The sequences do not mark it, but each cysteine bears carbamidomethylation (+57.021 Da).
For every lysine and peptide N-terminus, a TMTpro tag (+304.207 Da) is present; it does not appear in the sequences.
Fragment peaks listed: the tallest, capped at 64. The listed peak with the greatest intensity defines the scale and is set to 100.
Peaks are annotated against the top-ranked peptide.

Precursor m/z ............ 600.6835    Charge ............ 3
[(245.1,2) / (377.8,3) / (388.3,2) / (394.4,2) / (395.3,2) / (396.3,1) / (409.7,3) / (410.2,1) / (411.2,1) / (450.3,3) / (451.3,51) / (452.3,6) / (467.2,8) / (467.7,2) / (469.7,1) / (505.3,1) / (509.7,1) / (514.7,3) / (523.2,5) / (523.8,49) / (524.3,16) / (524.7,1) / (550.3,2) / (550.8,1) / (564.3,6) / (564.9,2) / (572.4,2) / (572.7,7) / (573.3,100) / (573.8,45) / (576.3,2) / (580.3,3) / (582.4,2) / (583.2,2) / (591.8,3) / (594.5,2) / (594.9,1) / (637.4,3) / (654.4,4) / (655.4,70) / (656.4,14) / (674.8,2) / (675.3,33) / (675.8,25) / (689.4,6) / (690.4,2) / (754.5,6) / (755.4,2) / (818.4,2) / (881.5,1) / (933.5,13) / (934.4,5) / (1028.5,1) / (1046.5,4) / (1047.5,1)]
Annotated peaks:
y4++	377.8
b5++	409.7
y1+	451.3
y1+ iso1	452.3
b6++	467.2
b7++	523.8
b8-H2O++	564.3
b8++	573.3
y2-H2O+	580.3
y3-H2O+	637.4
y3+	655.4
y3+ iso1	656.4
b10++	675.3
b4+	689.4
b4+ iso1	690.4
y4+	754.5
y4+ iso1	755.4
b5+	818.4
b6+	933.5
b6+ iso1	934.4
b7+	1046.5
b7+ iso1	1047.5
Ranked matches:
  AEALEDLVGFK: 0.99
Mods: only the fixed ones
Calculated mass: 1799.0326 Da
Precursor mass error: -2.2 ppm
Intensity explained: 72%
Taxon: Homo sapiens
Neutral mass: 1799.029 Da
Stretches of unproven order: A1-L4, G9-F10

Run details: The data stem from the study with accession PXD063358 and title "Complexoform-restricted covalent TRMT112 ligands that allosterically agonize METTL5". Organism of origin: Homo sapiens. Recorded for this sample: strain: Ramos; material: cells; extract: streptavidin enrichment of probe-labelled proteins (protein-directed ABPP); method: TMT multiplex, MS3, Orbitrap; multiplexed conditions: DMSO or competitors FWG-1A, FWG-1B, FWG-2A, FWG-2B (50 µM, 3 h) followed by alkyne probes FWG-3A, FWG-3B, FWG-4A, FWG-4B (10 µM, 1 h); fraction: 07. Digestion protease: trypsin. Fragmentation method: CID. The fragment scans are low resolution (about ±0.5 m/z).